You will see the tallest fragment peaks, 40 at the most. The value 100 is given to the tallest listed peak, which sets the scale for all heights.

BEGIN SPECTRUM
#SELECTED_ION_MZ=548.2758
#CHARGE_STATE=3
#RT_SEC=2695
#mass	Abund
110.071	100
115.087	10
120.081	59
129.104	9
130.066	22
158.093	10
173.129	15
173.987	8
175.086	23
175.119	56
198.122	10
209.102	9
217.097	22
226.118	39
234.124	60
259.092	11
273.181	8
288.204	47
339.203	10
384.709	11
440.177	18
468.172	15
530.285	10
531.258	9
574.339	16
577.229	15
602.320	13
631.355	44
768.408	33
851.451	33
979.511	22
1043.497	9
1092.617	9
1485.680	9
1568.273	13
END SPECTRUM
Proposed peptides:
#1 NFPQIQM(ox)HGGSAAIR (0.90)
Modified residues: oxidation on M7
Formula: C70H111N23O21S
Calculated monoisotopic mass: 1641.8046 Da
Share of listed intensity explained: 69%
Cleavages seen: 6 of 14
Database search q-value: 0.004
Protein: NifU family protein (FQA18_19100, A0A558FRJ8)
Residues: 23-37
Taxon: Haloferax volcanii
Measured neutral mass: 1641.806 Da
Order taken from the database: N1-I5, Q6-M7, G10-A13
Peak assignments:
* 110.071 = imm(H)
* 120.081 = imm(F)
* 158.093 = y1-NH3
* 175.119 = y1
* 198.122 = internal PQ-CO
* 226.118 = internal PQ
* 234.124 = a2
* 288.204 = y2
* 339.203 = internal PQI
* 384.709 = y8++
* 574.339 = y6
* 631.355 = y7
* 768.408 = y8
* 851.451 = y9-CH4SO
* 979.511 = y10-CH4SO
* 1043.497 = y10

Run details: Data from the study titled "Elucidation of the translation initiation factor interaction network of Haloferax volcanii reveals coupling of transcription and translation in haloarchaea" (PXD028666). The sample was taken from Haloferax volcanii. Recorded for this sample: material: cytoplasmic extract, nickel affinity eluate; extract: His6-tag co-affinity isolation, tryptic digest. Digestion protease: trypsin. Measured on LTQ Orbitrap Velos (HCD).